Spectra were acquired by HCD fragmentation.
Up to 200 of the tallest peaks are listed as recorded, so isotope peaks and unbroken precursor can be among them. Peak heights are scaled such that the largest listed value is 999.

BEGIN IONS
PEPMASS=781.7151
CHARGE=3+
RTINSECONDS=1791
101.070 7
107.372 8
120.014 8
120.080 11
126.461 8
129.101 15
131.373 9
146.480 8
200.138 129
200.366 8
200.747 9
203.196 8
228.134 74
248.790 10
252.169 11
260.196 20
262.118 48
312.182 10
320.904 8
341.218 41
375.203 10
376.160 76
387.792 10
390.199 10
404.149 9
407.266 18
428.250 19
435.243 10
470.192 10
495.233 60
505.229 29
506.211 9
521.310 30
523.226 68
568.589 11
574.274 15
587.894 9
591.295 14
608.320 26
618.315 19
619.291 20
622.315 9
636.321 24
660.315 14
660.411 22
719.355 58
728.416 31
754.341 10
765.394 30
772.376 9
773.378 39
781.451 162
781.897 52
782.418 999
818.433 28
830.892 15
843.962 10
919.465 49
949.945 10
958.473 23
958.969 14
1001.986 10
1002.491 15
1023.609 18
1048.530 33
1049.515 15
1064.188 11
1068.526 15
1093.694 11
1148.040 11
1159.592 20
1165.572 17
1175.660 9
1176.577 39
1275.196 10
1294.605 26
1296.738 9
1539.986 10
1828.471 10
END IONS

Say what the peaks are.
y1-H2O 129.10
a2 200.14
b2 228.13
b3 341.22
y3 390.20
b4 428.25
y4 505.23
y5 618.32
y6 719.36
y7 818.43
y8 919.47
y18-NH3++ 949.95
y18++ 958.47
y18++ 13C 958.97
y19++ 1001.99
y19++ 13C 1002.49
y9 1048.53
y20-H2O++ 1049.52
b11 1068.53
y10 1176.58

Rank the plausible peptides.
NIISPSNNGGNVQETVTIDNEK
ID confidence: 0.99

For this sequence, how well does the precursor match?
A theoretical m/z of 781.7189 puts the error at -4.9 ppm.

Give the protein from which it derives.
Gastrokine-2 (GKN2, Q86XP6), residues 25 to 46.

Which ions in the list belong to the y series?
y3, y4, y5, y6, y7, y8, y9, y10, y18 and y19.